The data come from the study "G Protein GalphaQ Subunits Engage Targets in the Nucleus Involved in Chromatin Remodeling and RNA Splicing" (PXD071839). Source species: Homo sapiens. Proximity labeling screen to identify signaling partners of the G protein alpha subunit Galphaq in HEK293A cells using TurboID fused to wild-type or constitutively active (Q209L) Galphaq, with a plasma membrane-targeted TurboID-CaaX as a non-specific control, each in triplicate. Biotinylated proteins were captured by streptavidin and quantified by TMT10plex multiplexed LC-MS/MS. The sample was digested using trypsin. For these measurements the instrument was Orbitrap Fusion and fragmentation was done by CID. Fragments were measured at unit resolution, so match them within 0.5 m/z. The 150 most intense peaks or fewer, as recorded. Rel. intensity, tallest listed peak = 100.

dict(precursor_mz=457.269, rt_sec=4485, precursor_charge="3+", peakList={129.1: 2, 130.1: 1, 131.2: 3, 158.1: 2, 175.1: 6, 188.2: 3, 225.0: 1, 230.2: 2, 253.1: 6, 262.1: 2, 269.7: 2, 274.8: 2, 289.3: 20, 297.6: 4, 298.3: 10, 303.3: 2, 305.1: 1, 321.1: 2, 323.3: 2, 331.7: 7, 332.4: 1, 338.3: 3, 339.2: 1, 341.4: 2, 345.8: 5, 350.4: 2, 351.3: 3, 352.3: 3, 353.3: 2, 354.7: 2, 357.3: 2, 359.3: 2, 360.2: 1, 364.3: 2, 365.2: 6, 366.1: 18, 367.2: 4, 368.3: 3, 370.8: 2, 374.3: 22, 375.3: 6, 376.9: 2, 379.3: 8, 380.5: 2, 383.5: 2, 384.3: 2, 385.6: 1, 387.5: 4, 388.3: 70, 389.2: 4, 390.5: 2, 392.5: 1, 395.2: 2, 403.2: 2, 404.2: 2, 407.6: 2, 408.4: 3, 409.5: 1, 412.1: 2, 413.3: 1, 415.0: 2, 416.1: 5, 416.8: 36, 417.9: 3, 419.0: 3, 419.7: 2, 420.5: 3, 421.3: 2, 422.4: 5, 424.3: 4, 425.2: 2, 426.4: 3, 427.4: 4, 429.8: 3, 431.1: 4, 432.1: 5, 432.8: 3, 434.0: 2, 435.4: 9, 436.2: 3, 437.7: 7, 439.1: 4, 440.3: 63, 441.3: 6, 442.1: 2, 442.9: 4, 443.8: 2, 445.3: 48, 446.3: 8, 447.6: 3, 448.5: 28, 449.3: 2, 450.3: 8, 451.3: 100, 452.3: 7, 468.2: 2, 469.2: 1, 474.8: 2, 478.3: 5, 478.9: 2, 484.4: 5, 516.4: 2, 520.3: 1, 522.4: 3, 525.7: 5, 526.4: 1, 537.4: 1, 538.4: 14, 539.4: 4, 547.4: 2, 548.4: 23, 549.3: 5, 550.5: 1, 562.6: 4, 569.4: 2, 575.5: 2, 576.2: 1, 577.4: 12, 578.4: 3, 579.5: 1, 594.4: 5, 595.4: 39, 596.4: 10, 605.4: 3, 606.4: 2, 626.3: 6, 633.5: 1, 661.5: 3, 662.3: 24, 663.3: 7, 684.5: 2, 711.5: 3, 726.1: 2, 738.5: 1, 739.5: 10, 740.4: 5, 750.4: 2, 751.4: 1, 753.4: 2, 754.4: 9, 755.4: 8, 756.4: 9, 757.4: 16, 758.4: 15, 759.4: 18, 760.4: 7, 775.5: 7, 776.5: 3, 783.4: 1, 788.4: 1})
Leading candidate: [+304.2071]-GQDGIGSK[+304.2071], 0.99
PTMs: a TMTpro tag on the N-terminus and a TMTpro tag on K8; Formula: C46[13C]14H102N12[15N]4O19; Calculated mass: 1368.7858 Da; Explained intensity: 38%; Source protein: Poly [ADP-ribose] polymerase 1 (PARP1, P09874); Protein positions: 98-105; Protein's organism: Homo sapiens; Order not fixed by the main ion series: G1-G4
Ion assignments:
451.3	y1
538.4	y2
595.4	y3
298.3	y3(2+)
662.3	b4
775.5	b5
388.3	b5(2+)
416.8	b6(2+)
374.3	y5-18(2+)
757.4	b5-18
577.4	a3 or y3-18
452.3	y1 iso1
539.4	y2 iso1
596.4	y3 iso1
663.3	b4 iso1
776.5	b5 iso1